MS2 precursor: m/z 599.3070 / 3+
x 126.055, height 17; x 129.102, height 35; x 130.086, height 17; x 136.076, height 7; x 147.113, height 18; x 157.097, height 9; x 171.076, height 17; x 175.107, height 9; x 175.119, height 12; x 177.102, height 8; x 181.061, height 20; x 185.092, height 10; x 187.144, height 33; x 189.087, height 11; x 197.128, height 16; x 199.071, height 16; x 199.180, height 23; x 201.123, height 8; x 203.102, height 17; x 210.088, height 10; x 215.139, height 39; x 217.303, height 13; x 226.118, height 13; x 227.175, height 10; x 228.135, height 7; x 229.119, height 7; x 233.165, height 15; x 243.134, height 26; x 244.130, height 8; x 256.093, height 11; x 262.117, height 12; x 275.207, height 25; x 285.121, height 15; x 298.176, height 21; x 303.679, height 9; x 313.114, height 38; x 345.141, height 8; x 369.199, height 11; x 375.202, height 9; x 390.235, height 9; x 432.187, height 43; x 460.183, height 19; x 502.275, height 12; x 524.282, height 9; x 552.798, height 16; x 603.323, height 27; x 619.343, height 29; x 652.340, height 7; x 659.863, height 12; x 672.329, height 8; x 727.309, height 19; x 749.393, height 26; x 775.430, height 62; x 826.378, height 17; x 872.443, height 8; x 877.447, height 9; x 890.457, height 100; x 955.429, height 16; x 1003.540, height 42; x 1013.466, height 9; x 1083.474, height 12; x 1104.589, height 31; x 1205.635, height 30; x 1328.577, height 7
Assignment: ESGGFITTIDGVTQDKK
Match probability: 0.99
Calculated mass: 1794.9000 Da
Error: -0.4 ppm
Explained intensity: 63%
Bonds covered: 10 of 16
Protein match: DUF4430 domain-containing protein (IGS65_004505, A0AAX1K5N0)
Protein's organism: Streptococcus mutans
Order not shown by the fragments: E1-F5, G11-V12, T13-Q14
Ion assignments:
- y1-H2O, 129.102
- y1-NH3, 130.086
- y1, 147.113
- GV internal, 157.097
- TT-CO internal, 175.107
- TT-H2O internal, 185.092
- IT-CO internal, 187.144
- a2, 189.087
- IT-H2O internal, 197.128
- b2-H2O, 199.071
- VT internal, 201.123
- TT internal, 203.102
- IT internal, 215.139
- ID internal, 229.119
- DK internal, 244.130
- b3-H2O, 256.093
- GGF internal, 262.117
- y2, 275.207
- b4-H2O, 313.114
- TQD internal, 345.141
- GGFI internal, 375.202
- y3, 390.235
- b5-H2O, 460.183
- y9²⁺, 502.275
- y10²⁺, 552.798
- y11²⁺, 603.323
- y5, 619.343
- y12²⁺, 659.863
- y7, 775.430
- y8-H2O, 872.443
- y8, 890.457
- y9, 1003.540
- y10, 1104.589
- y11, 1205.635

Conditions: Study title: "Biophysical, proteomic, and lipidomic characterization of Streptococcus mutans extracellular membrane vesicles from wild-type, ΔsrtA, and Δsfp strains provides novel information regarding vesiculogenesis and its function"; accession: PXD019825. The sample was taken from Streptococcus mutans serotype C. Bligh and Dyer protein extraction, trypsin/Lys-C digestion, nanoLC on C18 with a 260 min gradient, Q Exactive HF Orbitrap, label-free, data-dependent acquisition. Recorded for this sample: material: cytoplasmic membrane; medium: Terleckyj defined medium; genotype: wild type. The proteins had been digested by trypsin. The instrument used was Q Exactive HF.